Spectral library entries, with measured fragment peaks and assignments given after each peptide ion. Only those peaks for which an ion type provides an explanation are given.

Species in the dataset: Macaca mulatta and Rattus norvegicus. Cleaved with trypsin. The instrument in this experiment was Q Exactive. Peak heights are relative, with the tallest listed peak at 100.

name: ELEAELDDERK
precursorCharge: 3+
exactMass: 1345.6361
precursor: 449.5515
mz: [102.055, 112.087, 129.102, 130.086, 147.112, 215.138, 225.123, 303.213, 388.199, 432.256, 443.716, 488.242, 543.751, 547.281, 662.307, 775.391]
intensity: [46, 9, 100, 20, 31, 24, 15, 13, 10, 15, 15, 19, 11, 13, 25, 17]
annotation: ["a1+", "Imm-R-NH3", "y1-H2O+", "y1-NH3+", "y1+", "a2+", "b2-H2O+", "y2+", "y6++", "y3+", "y7-H2O++", "y8++", "y9-H2O++", "y4+", "y5+", "y6+"]
Match confidence: secure, 99%

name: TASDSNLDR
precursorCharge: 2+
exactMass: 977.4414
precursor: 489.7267
mz: [74.061, 86.097, 87.056, 112.087, 145.097, 155.081, 158.091, 159.076, 173.092, 175.119, 202.082, 203.065, 290.146, 394.681, 403.230, 517.274, 604.303, 719.330, 788.348, 806.361, 877.398]
intensity: [27, 14, 5, 5, 100, 4, 6, 5, 43, 47, 3, 5, 5, 4, 4, 5, 33, 15, 5, 60, 6]
annotation: ["a1+", "Imm-L/I", "Imm-N", "Imm-R-NH3", "a2+", "b2-H2O+", "y1-NH3+", "AS internal", "b2+", "y1+", "SN internal", "SD internal", "y2+", "y7-H2O++", "y3+", "y4+", "y5+", "y6+", "y7-H2O+", "y7+", "y8+"]
Match confidence: secure, 99%

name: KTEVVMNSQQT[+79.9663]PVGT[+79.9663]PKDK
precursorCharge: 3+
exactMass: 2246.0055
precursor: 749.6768
mz: [262.138, 330.166, 331.196, 341.182, 412.236, 458.259, 461.229, 469.278, 487.286, 529.335, 557.331, 570.327, 627.345, 671.345, 688.373, 717.016, 725.322, 741.372, 802.411, 823.464, 889.445, 921.441, 1000.477, 1004.482, 1017.510, 1145.576, 1228.596]
intensity: [21, 17, 43, 13, 15, 28, 31, 18, 100, 15, 54, 19, 50, 14, 33, 15, 36, 15, 25, 56, 19, 63, 14, 24, 35, 19, 29]
annotation: ["y2+", "TEV internal", "a3+", "b3-H2O+", "y8-H3PO4++", "b4+", "y8++", "y4-H2O+", "y4+", "a5+", "b5+", "y5-H3PO4+", "y6-H3PO4+", "b6-NH3+", "b6+", "precursor-H3PO4+++", "y6+", "b14-H3PO4++", "b7+", "y8-H3PO4+", "b8+", "y8+", "b9-NH3+", "y9-H3PO4+", "b9+", "b10+", "b11-H3PO4+"]
Match confidence: secure, 99%

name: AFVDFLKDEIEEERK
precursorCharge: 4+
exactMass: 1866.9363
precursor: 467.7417
mz: [129.102, 147.112, 191.117, 219.113, 303.213, 336.668, 362.168, 432.254, 433.202, 524.247, 561.295, 588.294, 644.836, 672.324, 690.337, 718.370, 767.375, 775.883, 803.419, 825.417, 932.464, 1029.469, 1047.488, 1175.579]
intensity: [57, 8, 100, 24, 12, 7, 16, 24, 8, 10, 33, 24, 18, 12, 62, 30, 11, 38, 17, 7, 24, 7, 69, 23]
annotation: ["y1-H2O+", "y1+", "a2+", "b2+", "y2+", "y5-H2O++", "FVD internal", "y3+", "b4+", "y8++", "y4+", "y9++", "y10++", "y5-H2O+", "y5+", "y11++", "y12-NH3++", "y12++", "y6+", "y13++", "y7+", "y8-H2O+", "y8+", "y9+"]
Match confidence: secure, 99%

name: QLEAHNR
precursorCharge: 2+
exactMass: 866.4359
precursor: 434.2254
mz: [84.045, 86.097, 101.071, 102.055, 110.071, 112.087, 175.119, 214.154, 224.138, 225.122, 249.132, 289.161, 304.648, 425.220, 426.218, 497.256, 608.293, 626.298]
intensity: [46, 70, 39, 60, 41, 36, 63, 42, 39, 23, 23, 52, 15, 96, 74, 66, 14, 100]
annotation: ["Imm-E-H2O", "Imm-L/I", "a1+", "Imm-E", "Imm-H", "Imm-R-NH3", "y1+", "a2+", "b2-H2O+", "b2-NH3+", "y4++", "y2+", "y5-H2O++", "precursor-H2O++", "y3+", "y4+", "y5-H2O+", "y5+"]
Match confidence: secure, 99%